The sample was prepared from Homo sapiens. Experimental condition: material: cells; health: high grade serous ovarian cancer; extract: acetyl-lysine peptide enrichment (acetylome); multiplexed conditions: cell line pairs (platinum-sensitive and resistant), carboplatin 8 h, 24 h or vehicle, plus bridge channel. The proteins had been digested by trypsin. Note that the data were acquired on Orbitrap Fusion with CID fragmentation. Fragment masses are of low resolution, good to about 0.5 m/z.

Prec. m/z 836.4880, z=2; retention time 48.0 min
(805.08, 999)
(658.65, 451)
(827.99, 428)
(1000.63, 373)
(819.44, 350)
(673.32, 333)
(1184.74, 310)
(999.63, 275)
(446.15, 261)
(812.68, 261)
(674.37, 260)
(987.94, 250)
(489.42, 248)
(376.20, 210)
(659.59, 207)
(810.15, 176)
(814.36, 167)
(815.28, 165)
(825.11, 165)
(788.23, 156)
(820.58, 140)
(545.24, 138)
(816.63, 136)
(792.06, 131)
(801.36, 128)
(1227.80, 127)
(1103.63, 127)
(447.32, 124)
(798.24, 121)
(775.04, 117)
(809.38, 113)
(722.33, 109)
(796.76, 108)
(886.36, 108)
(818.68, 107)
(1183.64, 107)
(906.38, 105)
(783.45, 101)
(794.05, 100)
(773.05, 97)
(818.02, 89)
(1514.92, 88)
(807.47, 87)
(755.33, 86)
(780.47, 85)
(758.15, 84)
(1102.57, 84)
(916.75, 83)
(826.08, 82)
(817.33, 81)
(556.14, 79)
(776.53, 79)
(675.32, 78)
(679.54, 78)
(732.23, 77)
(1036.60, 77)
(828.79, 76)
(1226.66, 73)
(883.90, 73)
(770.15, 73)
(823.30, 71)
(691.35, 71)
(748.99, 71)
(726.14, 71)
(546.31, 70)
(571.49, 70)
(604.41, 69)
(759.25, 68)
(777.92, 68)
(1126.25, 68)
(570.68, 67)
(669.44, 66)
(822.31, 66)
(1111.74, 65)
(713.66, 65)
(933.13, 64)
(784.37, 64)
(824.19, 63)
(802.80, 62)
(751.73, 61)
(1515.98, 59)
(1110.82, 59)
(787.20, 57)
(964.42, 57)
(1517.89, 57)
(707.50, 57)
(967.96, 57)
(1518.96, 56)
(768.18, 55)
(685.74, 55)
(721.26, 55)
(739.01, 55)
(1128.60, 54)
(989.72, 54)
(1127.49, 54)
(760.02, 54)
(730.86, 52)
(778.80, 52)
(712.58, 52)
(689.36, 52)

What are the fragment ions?
y1 376.20
b2 446.15
y2 489.42
b3 545.24
y3 604.41
b4 673.32
y4 675.32
b6-H2O 809.38
y7 999.63
b9 1183.64
y9 1226.66

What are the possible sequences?
(tmt)-TDVQPGK(ac)ADLK(tmt) [99%]

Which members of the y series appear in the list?
y1, y2, y3, y4, y7 and y9.